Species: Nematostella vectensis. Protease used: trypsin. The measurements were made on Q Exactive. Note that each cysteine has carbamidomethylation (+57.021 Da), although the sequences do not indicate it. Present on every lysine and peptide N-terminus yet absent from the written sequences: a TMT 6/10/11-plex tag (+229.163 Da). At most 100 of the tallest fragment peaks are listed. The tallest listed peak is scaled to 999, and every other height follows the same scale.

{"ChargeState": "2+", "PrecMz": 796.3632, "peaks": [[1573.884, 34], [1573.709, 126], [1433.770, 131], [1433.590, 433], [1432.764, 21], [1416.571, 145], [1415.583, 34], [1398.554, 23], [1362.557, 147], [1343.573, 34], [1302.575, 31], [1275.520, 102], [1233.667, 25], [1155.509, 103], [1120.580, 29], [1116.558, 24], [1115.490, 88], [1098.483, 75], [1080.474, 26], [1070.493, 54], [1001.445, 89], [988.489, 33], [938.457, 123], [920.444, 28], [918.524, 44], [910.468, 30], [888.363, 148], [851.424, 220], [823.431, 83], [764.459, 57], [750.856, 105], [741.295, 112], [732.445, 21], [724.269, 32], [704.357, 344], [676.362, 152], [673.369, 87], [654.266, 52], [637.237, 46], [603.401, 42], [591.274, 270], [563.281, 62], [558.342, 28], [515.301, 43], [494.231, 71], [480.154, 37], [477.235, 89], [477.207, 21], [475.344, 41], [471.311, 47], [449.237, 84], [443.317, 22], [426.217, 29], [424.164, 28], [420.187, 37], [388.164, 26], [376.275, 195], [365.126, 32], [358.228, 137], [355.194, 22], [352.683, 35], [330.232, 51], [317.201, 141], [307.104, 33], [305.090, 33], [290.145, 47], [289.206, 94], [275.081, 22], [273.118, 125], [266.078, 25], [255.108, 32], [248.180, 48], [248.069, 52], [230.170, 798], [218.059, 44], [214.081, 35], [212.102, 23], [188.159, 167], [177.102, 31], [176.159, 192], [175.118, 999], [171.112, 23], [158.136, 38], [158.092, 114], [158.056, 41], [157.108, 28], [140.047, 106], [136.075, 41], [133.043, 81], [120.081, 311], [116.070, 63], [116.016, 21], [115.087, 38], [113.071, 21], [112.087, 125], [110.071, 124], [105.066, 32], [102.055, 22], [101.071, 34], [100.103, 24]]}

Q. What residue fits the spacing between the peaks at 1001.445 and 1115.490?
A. Peak-to-peak difference 114.045; matches asparagine (N), residue mass 114.043.

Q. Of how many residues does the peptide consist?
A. The peptide is 11 residues long.

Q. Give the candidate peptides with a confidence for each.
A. {"SCNLFSCGFDR": 0.99}

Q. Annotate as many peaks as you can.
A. 112.087 R-17 immonium, 120.081 F immonium, 133.043 C(cam) immonium, 157.108 y1-18, 158.092 y1-17, 175.118 y1, 218.059 int(CG), 230.170 whole tag, 248.069 int(SC), 273.118 y2-17, 275.081 int(CN), 289.206 a1, 290.145 y2, 305.090 int(SCG), 317.201 b1, 365.126 int(CGF), 388.164 int(CNL), 420.187 y3-17, 449.237 a2, 477.207 y4-17, 477.235 b2, 480.154 int(CGFD), 494.231 y4, 563.281 a3, 591.274 b3, 637.237 y5-17, 654.266 y5, 676.362 a4, 704.357 b4, 724.269 y6-17, 741.295 y6, 823.431 a5, 851.424 b5, 888.363 y7, 910.468 a6, 920.444 b6-18, 938.457 b6, 1001.445 y8, 1070.493 a7, 1080.474 b7-18, 1098.483 b7, 1115.490 y9, 1155.509 b8, 1275.520 y10, 1302.575 b9